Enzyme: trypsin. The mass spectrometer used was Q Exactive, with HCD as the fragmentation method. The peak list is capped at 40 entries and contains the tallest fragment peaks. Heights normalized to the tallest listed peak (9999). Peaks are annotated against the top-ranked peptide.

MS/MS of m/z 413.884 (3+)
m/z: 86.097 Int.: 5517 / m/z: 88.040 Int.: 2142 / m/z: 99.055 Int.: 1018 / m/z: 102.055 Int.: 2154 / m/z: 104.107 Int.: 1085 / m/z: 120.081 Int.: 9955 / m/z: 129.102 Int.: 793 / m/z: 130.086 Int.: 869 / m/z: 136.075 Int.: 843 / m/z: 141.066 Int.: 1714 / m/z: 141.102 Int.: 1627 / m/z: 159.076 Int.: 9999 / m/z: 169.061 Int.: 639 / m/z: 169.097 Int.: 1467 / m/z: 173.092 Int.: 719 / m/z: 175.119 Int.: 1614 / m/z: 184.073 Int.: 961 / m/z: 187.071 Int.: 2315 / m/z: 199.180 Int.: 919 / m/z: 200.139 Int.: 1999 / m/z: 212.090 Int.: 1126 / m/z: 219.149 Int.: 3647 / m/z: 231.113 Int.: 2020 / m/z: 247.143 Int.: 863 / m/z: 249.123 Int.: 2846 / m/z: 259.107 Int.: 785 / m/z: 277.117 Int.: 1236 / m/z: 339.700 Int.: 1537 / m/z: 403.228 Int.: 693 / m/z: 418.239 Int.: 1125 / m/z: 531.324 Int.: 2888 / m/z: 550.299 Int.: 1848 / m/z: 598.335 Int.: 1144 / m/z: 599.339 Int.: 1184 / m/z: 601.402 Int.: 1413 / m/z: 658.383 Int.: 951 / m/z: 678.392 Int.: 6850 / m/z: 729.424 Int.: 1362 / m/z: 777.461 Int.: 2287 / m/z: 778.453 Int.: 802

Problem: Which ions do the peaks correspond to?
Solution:
- y3 +RDK, 418.239
- y4 +I, 531.324
- y5 +F, 678.392
- y5²⁺, 339.700
- y6 +V, 777.461
- b2 +DA, 187.071
- y1-H2O, 129.102
- y1-NH3, 130.086
- b2-H2O, 169.061
- a1, 88.040
- a2, 159.076
- internal FV-CO, 219.149
- internal FV, 247.143
- internal EF-CO, 249.123
- internal EF-H2O, 259.107
- internal EF, 277.117
- immonium L/I, 86.097
- immonium E, 102.055
- immonium F, 120.081

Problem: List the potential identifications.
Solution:
1) DAEFVFIRDK: very strong, 99%